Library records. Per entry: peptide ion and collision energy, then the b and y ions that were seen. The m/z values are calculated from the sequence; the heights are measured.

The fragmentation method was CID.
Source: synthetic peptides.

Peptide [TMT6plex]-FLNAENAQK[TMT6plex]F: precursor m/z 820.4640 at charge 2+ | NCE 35
377.239 22 b1
490.323 18 b2
523.344 18 y2
575.806 4 y8^2
604.366 20 b3
632.348 2 y9^2
651.403 11 y3
675.403 14 b4
722.440 13 y4
737.925 100 b9^2
804.445 27 b5
836.483 22 y5
918.488 12 b6
965.525 15 y6
989.525 10 b7
1036.562 15 y7
1117.584 12 b8
1150.605 25 y8
1263.689 19 y9

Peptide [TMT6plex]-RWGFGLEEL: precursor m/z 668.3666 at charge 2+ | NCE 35
386.271 3 b1
417.235 3 b5^2
473.777 5 b6^2
538.298 46 b7^2
572.351 2 b2
602.819 100 b8^2
629.372 2 b3
776.440 1 b4
833.462 2 b5
946.546 3 b6
950.462 1 y8
1075.589 4 b7
1204.631 1 b8

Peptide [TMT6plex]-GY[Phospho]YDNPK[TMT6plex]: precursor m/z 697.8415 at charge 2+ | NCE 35
287.192 2 b1
376.276 28 y1
473.328 35 y2
530.221 4 b2
587.371 57 y3
808.312 100 b4
865.462 3 y5
922.355 35 b5
1019.407 3 b6
1108.491 1 y6

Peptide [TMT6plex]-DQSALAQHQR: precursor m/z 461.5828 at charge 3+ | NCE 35
175.119 10 y1
220.622 7 y3^2
303.178 10 y2
320.170 7 y5^2
345.197 7 b1
376.712 24 y6^2
412.230 3 y7^2
440.236 100 y3
473.256 7 b2
519.776 3 y9^2
540.785 10 b8^2
560.288 14 b3
568.295 31 y4
604.815 17 b9^2
631.325 24 b4
639.332 14 y5
744.409 10 b5
752.416 3 y6
815.446 3 b6

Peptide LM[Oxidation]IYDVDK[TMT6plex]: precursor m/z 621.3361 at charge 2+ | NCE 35
261.127 30 b2
374.211 31 b3
376.276 54 y1
434.734 2 y5^2
491.303 100 y2
537.274 17 b4
564.794 11 y7^2
590.371 56 y3
652.301 18 b5
705.398 58 y4
751.370 47 b6
866.396 17 b7
868.461 73 y5
981.545 69 y6

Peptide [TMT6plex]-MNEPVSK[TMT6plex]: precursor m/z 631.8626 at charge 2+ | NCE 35
330.218 2 y4^2
361.211 16 b1
376.276 20 y1
451.761 3 y6^2
463.308 22 y2
475.254 18 b2
562.376 8 y3
604.296 97 b3
659.429 100 y4
701.349 6 b4
788.472 13 y5
800.417 10 b5
887.449 7 b6
902.514 25 y6

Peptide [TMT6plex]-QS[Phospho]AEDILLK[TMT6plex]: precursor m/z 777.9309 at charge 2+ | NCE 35
358.229 14 b1
376.276 62 y1
415.781 4 y5^2
480.302 3 y6^2
489.360 31 y2
515.821 12 y7^2
525.227 10 b2
596.264 6 b3
599.320 3 y8^2
602.444 30 y3
715.528 100 y4
725.307 18 b4
830.555 27 y5
840.334 33 b5
953.418 19 b6
959.597 22 y6
1030.635 62 y7
1066.502 17 b7
1179.586 22 b8
1197.633 9 y8

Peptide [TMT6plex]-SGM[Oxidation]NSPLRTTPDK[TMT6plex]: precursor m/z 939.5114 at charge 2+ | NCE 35
317.202 1 b1
374.224 1 b2
376.276 100 y1
473.780 2 y6^2
491.303 2 y2
521.259 1 b3
578.848 2 y8^2
588.355 22 y3
622.364 4 y9^2
635.302 4 b4
645.837 4 b10^2
679.385 4 y10^2
689.403 7 y4
694.364 1 b11^2
722.334 6 b5
751.877 75 b12^2
752.903 32 y11^2
781.414 4 y12^2
790.451 6 y5
946.552 2 y6
1088.572 2 b8
1156.689 9 y8
1189.620 2 b9
1243.721 5 y9
1290.667 9 b10
1357.764 2 y10
1502.747 58 b12
1504.799 4 y11
1561.821 1 y12

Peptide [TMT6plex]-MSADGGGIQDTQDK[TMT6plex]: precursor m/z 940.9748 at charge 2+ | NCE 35
361.211 6 b1
376.276 32 y1
448.243 9 b2
491.303 9 y2
519.280 9 b3
619.361 3 y3
634.307 100 b4
691.328 3 b5
720.409 41 y4
748.350 2 b6
805.371 4 b7
835.436 7 y5
918.455 13 b8
963.494 5 y6
1046.514 5 b9
1076.578 2 y7
1133.600 3 y8
1161.541 33 b10
1190.621 4 y9
1247.643 72 y10
1262.588 2 b11
1362.670 7 y11
1390.647 3 b12
1433.707 2 y12
1505.674 18 b13
1520.739 4 y13

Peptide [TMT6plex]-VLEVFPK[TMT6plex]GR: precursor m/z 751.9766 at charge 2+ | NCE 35
329.239 55 b1
417.263 2 y5^2
442.323 30 b2
466.798 6 y6^2
531.319 4 y7^2
571.365 100 b3
587.861 13 y8^2
589.398 4 y3
636.410 9 b7^2
664.921 18 b8^2
670.434 55 b4
686.451 67 y4
817.502 45 b5
833.519 59 y5
914.555 2 b6
932.588 68 y6
1061.630 47 y7
1174.715 98 y8
1271.813 3 b7
1328.834 16 b8

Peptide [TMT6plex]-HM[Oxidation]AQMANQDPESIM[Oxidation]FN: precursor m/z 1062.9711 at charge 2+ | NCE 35
367.229 2 b1
427.165 11 y3
514.265 3 b2
540.249 2 y4
579.273 3 b8^2
585.302 2 b3
627.281 4 y5
636.787 7 b9^2
685.313 1 b10^2
713.360 7 b4
749.834 12 b11^2
756.323 3 y6
793.350 8 b12^2
844.401 11 b5
849.893 10 b13^2
853.376 63 y7
915.438 18 b6
923.410 54 b14^2
968.403 6 y8
996.944 23 b15^2
1029.481 12 b7
1096.462 2 y9
1157.539 22 b8
1210.505 5 y10
1272.566 100 b9
1281.542 2 y11
1369.619 2 b10
1498.662 13 b11
1585.694 3 b12
1698.778 10 b13